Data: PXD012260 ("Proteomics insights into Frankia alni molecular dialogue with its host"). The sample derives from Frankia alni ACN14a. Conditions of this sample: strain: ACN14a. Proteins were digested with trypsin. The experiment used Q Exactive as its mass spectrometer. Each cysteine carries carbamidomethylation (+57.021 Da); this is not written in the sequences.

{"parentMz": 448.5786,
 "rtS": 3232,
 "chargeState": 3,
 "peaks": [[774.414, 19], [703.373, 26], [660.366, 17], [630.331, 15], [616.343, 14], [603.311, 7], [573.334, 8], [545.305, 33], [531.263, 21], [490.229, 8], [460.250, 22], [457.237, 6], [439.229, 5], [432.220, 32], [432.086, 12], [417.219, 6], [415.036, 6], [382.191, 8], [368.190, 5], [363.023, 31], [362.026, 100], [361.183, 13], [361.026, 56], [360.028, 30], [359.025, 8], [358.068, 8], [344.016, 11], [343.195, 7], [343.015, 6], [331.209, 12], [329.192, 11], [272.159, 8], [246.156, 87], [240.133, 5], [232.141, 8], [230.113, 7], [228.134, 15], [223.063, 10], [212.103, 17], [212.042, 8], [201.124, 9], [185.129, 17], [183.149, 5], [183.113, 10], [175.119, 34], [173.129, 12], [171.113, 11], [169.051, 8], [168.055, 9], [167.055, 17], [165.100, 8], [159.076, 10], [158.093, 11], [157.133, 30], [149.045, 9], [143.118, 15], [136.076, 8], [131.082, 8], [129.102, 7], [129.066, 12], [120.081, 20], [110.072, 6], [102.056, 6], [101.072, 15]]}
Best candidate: GAVASALASALADAR (prob. 0.90)
Mods: none | Chemical formula: C56H98N18O20 | Explained intensity: 36% | Backbone bonds with an ion: 11 of 14 | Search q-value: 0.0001 | Measured neutral mass: 1342.714 Da | Order not fixed by the main ion series: G1-A2, A4-A6
Interpreted peaks: 101.07 (a2), 129.07 (b2), 158.09 (y1-NH3), 175.12 (y1), 212.10 (ASA-H2O internal), 228.13 (b3), 230.11 (ASA internal), 246.16 (y2), 272.16 (SAL internal), 343.20 (ASAL internal), 361.18 (y3), 368.19 (b5-H2O), 432.22 (y4), 439.23 (b6-H2O), 457.24 (b6), 545.31 (y5), 616.34 (y6), 703.37 (y7), 774.41 (y8)